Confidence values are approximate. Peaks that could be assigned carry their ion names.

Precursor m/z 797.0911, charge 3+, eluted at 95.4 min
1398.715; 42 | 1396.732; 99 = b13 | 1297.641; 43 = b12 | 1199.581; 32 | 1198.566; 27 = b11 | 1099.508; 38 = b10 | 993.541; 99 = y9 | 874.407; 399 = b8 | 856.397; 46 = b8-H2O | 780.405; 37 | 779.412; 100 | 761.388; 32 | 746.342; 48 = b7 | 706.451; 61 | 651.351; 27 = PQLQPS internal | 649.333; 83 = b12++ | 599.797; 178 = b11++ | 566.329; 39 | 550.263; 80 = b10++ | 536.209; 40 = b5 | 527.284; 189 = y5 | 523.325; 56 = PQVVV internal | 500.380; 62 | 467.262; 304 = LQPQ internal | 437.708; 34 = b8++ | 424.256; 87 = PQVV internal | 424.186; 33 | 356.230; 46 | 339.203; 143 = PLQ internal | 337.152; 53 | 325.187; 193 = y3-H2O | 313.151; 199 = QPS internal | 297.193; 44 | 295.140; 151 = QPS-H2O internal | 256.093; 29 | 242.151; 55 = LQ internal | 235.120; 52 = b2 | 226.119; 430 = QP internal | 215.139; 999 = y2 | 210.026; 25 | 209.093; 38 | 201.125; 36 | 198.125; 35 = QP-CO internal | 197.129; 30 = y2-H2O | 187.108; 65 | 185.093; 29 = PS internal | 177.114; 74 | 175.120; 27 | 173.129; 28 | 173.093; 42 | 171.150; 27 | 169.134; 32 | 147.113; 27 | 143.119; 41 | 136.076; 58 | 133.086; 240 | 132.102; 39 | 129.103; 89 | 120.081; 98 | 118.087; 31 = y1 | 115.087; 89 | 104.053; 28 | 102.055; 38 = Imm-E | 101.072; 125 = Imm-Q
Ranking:
1. HPGDEPLQPQVVVPQLQPSQPV [99%]
Molecular formula: C107H169N29O33; Error: +3.2 ppm; Backbone bonds with an ion: 11 of 21; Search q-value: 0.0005

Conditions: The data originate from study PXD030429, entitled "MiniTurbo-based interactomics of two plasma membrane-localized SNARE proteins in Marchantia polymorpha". Source organism: Marchantia polymorpha. The digesting enzyme was trypsin. Mass spectrometer: Q Exactive. Fragmentation method: HCD.